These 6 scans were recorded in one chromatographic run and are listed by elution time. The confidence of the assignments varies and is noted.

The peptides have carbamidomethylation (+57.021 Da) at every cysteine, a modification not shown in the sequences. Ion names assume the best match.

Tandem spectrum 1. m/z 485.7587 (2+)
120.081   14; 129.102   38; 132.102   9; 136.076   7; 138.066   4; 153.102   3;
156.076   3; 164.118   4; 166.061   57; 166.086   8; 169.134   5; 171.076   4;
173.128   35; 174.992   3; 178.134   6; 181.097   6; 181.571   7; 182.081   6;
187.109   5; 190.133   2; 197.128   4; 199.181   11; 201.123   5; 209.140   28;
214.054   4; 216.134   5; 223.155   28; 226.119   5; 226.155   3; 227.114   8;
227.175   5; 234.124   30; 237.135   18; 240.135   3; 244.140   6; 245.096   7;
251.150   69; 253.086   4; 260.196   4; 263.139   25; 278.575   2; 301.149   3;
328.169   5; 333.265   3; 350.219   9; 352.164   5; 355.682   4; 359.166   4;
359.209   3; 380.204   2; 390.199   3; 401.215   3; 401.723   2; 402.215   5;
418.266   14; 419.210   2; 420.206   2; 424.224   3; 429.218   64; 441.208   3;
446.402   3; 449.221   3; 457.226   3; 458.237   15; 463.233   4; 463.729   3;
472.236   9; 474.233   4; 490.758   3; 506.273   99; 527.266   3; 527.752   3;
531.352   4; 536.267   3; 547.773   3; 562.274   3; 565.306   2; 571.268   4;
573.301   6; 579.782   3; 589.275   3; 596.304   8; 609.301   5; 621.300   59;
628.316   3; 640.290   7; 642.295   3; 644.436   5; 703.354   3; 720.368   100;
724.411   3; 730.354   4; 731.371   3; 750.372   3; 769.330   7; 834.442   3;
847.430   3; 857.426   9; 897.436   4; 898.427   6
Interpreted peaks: 720.368 = y6; 506.273 = y4; 251.150 = b2; 429.218 = y7²⁺; 621.300 = y5; 209.140 = int. HV-CO; 223.155 = a2; 263.139 = y2; 237.135 = int. HV; 458.237 = int. VDSR; 120.081 = imm F; 350.219 = b3; 857.426 = y7; 166.086 = y1; 244.140 = int. SR; 352.164 = int. HVD; 402.215 = y3-NH3; 359.166 = int. DSR
Possible sequences:
- IHVDSRPF [highly likely, 95%]
Molecular formula: C44H67N13O12; Taxon: Homo sapiens

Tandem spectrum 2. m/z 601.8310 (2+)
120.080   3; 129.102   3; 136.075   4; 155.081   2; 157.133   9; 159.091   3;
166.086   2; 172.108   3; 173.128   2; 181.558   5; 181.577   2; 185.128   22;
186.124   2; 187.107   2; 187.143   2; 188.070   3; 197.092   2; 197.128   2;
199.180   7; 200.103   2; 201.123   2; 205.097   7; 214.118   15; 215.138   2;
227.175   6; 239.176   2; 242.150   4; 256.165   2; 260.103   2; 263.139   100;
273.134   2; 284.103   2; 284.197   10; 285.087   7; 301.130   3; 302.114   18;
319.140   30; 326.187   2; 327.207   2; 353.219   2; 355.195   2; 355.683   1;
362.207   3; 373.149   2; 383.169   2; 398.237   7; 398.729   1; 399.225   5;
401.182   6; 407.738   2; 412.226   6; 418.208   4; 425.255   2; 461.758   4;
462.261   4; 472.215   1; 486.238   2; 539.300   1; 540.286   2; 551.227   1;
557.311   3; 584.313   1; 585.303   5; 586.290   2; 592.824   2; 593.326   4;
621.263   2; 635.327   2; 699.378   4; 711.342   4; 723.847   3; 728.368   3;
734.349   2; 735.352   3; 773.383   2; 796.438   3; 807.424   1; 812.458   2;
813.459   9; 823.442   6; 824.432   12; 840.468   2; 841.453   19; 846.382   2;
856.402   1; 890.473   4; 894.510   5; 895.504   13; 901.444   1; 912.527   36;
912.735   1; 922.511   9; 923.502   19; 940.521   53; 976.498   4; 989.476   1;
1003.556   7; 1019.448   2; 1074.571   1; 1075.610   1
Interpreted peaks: 263.139 = y2; 940.521 = b9; 912.527 = a9; 185.128 = int. AI; 841.453 = b8; 923.502 = b9-NH3; 824.432 = b8-NH3; 813.459 = a8; 157.133 = int. AI-CO; 922.511 = b9-H2O; 1003.556 = y9; 412.226 = b8-H2O²⁺; 823.442 = b8-H2O; 890.473 = y8; 462.261 = b9-H2O²⁺ M+1; 461.758 = b9-H2O²⁺; 711.342 = b7-NH3; 120.080 = imm F; 362.207 = y3; 728.368 = b7; 172.108 = a2; 200.103 = b2; 592.824 = precursor-H2O²⁺; 166.086 = y1; 201.123 = int. IS; 197.128 = int. VP; 173.128 = int. IS-CO; 355.683 = b7-H2O²⁺
Possible sequences:
- QAISRDGIVPF [highly likely, 95%]
Molecular formula: C54H87N15O16; Taxon: Homo sapiens

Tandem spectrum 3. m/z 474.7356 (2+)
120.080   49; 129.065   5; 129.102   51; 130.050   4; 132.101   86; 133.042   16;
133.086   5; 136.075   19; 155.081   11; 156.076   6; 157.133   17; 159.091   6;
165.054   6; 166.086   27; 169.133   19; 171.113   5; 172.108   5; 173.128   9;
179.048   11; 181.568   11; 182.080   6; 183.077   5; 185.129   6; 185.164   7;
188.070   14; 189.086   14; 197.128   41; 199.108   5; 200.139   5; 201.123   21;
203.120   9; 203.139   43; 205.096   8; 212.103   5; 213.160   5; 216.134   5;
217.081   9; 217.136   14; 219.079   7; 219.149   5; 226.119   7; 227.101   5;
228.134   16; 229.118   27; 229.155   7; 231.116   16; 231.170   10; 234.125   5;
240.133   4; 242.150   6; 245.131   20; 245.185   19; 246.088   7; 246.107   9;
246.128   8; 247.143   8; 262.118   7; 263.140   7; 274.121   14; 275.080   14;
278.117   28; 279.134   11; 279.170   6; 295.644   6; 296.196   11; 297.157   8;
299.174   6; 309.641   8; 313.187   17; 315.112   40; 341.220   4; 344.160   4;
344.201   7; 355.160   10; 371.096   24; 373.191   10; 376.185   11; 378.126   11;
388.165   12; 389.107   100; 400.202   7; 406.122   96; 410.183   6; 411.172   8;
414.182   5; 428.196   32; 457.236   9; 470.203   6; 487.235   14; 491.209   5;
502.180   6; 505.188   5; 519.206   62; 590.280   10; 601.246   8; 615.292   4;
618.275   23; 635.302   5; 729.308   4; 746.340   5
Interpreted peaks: 406.122 = b3; 132.101 = y1; 519.206 = b4; 203.139 = y2; 618.275 = b5; 313.187 = y3-H2O; 133.042 = imm C(cam); 487.235 = int. NCIV; 388.165 = int. NCI; 378.126 = a3; 373.191 = int. CIV; 590.280 = a5; 601.246 = b5-NH3; 246.088 = b2; 185.129 = y2-H2O; 299.174 = int. VQA; 502.180 = b4-NH3; 746.340 = b6; 491.209 = a4; 729.308 = b6-NH3; 341.220 = int. IVQ
Possible sequences:
- MNCIVQAL [highly likely, 95%]
Molecular formula: C39H69N11O12S2

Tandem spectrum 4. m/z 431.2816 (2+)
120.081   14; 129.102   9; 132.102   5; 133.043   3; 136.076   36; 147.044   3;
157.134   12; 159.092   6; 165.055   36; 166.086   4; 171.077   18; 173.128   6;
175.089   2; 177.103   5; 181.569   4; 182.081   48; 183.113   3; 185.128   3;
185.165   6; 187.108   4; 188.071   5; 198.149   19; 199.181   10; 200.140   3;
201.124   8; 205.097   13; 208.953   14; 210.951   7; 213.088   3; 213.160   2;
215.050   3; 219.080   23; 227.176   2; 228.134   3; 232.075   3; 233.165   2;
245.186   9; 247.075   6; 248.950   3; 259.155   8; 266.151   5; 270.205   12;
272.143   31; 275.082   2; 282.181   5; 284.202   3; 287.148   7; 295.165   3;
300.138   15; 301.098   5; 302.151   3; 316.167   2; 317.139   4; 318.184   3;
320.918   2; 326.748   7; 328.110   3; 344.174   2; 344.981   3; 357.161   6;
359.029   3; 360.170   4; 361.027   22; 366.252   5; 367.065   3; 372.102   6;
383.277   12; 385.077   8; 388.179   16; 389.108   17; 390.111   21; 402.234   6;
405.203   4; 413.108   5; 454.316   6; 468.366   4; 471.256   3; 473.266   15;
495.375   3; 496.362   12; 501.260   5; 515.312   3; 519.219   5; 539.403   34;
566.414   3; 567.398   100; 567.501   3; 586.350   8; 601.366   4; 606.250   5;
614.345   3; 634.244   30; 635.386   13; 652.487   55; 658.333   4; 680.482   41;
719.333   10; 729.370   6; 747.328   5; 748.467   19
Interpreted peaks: 567.398 = b5; 652.487 = a6; 182.081 = y1; 680.482 = b6; 136.076 = imm Y; 539.403 = a5; 748.467 = y6; 635.386 = y5; 496.362 = b4; 383.277 = b3; 199.181 = a2; 454.316 = int. LRLA; 366.252 = b3-NH3; 468.366 = a4; 284.202 = b5²⁺; 295.165 = y2; 227.176 = b2
Possible sequences:
- ILRLAIY [highly likely, 95%]
Molecular formula: C42H72N10O9; Taxon: Homo sapiens

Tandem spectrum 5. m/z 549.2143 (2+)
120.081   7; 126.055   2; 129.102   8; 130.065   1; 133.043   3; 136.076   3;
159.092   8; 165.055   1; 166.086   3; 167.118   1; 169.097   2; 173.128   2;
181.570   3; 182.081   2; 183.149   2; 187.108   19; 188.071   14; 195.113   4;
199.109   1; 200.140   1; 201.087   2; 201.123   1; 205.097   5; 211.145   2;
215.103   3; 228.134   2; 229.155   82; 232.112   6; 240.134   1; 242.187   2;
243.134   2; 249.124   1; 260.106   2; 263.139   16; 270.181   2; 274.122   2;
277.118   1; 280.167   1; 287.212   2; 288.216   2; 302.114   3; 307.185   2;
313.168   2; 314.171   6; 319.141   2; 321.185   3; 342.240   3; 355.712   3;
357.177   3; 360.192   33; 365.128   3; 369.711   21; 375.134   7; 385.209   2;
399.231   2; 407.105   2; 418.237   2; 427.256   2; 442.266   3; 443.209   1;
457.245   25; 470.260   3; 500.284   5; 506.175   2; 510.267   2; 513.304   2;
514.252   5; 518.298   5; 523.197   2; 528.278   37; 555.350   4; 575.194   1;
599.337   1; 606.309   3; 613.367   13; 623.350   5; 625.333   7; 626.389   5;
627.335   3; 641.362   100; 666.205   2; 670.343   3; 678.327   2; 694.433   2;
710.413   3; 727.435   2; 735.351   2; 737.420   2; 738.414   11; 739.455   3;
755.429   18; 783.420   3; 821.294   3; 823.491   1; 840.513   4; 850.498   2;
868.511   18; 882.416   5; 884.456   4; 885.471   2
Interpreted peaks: 159.092 = imm W; 375.134 = b3; 232.112 = a2; 205.097 = y1; 133.043 = a1; 302.114 = y2-NH3; 821.294 = y6-NH3; 506.175 = b4; 260.106 = b2; 319.141 = y2; 666.205 = b5
Possible sequences:
- CVDMCLNW [more likely than not, 70%]

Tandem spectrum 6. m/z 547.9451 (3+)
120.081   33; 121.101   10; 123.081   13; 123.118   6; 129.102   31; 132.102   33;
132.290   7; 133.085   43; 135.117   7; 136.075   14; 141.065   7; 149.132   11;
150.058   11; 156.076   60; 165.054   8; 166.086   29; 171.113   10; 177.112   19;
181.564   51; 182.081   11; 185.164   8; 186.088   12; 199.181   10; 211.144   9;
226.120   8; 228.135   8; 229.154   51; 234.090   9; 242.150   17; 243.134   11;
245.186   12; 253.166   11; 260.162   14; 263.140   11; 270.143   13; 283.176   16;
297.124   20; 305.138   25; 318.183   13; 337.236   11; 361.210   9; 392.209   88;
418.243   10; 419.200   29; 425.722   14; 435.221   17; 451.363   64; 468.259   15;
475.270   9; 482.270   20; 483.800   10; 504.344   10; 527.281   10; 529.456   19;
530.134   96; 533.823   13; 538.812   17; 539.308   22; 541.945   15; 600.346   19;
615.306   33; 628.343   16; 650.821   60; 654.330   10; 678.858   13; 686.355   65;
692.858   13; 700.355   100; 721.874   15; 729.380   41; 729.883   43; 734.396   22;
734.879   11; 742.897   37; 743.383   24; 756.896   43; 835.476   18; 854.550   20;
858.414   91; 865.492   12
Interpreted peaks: none
Possible sequences: none found

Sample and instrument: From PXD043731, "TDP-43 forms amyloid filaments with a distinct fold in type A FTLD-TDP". Sample: Homo sapiens. Enzyme: chymotrypsin. Peptides were fragmented with HCD and the spectra were recorded on Orbitrap Eclipse.